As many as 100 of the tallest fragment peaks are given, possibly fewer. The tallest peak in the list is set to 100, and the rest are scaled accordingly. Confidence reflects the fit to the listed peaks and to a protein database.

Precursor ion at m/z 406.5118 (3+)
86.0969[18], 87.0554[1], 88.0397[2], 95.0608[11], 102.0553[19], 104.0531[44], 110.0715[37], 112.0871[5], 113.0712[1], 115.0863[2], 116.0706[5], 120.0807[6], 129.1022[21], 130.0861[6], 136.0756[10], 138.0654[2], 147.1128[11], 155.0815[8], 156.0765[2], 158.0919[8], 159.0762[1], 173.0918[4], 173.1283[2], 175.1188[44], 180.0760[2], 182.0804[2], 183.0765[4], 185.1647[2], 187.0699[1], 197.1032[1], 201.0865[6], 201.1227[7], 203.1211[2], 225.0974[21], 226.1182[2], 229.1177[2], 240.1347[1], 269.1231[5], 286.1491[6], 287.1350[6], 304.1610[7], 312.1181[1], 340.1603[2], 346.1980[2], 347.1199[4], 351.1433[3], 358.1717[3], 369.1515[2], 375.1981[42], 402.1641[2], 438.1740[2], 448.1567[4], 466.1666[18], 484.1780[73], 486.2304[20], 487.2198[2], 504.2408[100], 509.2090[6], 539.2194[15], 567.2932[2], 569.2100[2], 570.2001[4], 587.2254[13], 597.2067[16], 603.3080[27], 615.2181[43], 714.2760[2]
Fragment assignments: 175.1188 is y1, 304.1610 is y2, 375.1981 is y3, 504.2408 is y4, 603.3080 is y5, 225.0974 is b2, 369.1515 is b4, 484.1780 is b5, 615.2181 is b6, 158.0919 is y1-NH3, 286.1491 is y2-H2O, 287.1350 is y2-NH3, 358.1717 is y3-NH3, 486.2304 is y4-H2O, 351.1433 is b4-H2O, 466.1666 is b5-H2O, 597.2067 is b6-H2O, 197.1032 is a2, 587.2254 is a6, 173.0918 is internal EA-CO, 183.0765 is internal EA-H2O, 201.0865 is internal EA, 201.1227 is internal VE-CO, 229.1177 is internal VE, 347.1199 is internal SGSD, 88.0397 is imm. D, 102.0553 is imm. E, 104.0531 is imm. M, 110.0715 is imm. H, 112.0871 is imm. R-NH3
Plausible peptides:
#1 HSGSDMVEAER - 0.99
Mods: none
Precursor error: -0.6 ppm
Matched intensity: 77%
Bonds covered: 8 of 10
Precursor neutral mass: 1216.514 Da
Specificity: one end was not made by the enzyme
Order taken from the database: H1-S2, G3-S4

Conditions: The proteins underwent trypsin digestion. Instrument used: Q Exactive Plus.